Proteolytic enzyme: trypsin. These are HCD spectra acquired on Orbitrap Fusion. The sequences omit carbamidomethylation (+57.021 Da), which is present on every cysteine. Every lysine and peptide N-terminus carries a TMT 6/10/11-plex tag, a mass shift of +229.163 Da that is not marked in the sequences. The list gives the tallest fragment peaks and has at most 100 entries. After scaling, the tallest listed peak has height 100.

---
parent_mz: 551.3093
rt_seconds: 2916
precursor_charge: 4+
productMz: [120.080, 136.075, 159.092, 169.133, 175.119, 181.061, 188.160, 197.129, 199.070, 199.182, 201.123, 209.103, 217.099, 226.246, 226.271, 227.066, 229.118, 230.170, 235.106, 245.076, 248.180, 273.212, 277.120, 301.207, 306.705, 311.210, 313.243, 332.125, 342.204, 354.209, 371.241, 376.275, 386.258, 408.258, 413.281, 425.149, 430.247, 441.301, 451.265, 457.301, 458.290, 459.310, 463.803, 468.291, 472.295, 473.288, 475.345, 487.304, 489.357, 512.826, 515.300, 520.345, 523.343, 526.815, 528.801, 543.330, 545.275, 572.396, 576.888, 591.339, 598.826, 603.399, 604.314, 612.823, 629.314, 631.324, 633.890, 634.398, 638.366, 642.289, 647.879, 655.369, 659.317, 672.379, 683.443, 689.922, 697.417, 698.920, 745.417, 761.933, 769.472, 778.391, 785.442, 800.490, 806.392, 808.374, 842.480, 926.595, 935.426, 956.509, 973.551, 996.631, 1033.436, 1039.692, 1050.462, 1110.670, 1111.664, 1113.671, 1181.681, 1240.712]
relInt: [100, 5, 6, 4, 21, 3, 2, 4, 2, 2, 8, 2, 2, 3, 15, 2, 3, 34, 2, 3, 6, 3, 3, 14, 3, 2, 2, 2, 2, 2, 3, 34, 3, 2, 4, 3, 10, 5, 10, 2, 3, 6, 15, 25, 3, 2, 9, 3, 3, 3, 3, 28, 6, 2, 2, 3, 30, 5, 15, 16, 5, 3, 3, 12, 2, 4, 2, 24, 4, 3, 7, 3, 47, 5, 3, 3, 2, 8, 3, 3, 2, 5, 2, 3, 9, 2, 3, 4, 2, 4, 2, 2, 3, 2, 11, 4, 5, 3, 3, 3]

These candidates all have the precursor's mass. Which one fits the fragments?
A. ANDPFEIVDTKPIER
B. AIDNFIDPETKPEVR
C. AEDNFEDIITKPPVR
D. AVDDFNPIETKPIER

Answer: C
b and y ion matches: 2 for A, 2 for B, 19 for C and 3 for D.

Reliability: 99%
Ions assigned:
| m/z | ion |
|---|---|
| 120.080 | immonium F |
| 659.317 | b4 |
| 230.170 | intact tag |
| 545.275 | b3 |
| 520.345 | y7++ |
| 468.291 | y4 |
| 634.398 | y9++ |
| 175.119 | y1 |
| 576.888 | y8++ |
| 463.803 | y6++ |
| 301.207 | b1 |
| 1050.462 | b7 |
| 430.247 | b2 |
| 451.265 | y4-NH3 |
| 806.392 | b5 |
| 201.123 | internal DI-CO |
| 698.920 | y10++ |
| 459.310 | internal TK |
| 441.301 | internal TK-H2O |
| 778.391 | a5 |
| 572.396 | internal ITK |
| 631.324 | a4 |
| 926.595 | y6 |
| 956.509 | b13-NH3++ |
| 413.281 | y5++ |
| 169.133 | internal PV-CO |
| 197.129 | internal PV |
| 245.076 | internal ED |
| 689.922 | y10-H2O++ |
| 273.212 | a1 |
| 277.120 | internal FE |
| 371.241 | y3 |
| 1033.436 | b7-NH3 |
| 515.300 | y11+++ |
| 229.118 | internal DI |
| 642.289 | b4-NH3 |
| 935.426 | b6 |
| 1039.692 | y7 |
| 342.204 | internal DII |
| 227.066 | internal ED-H2O |
| 354.209 | y3-NH3 |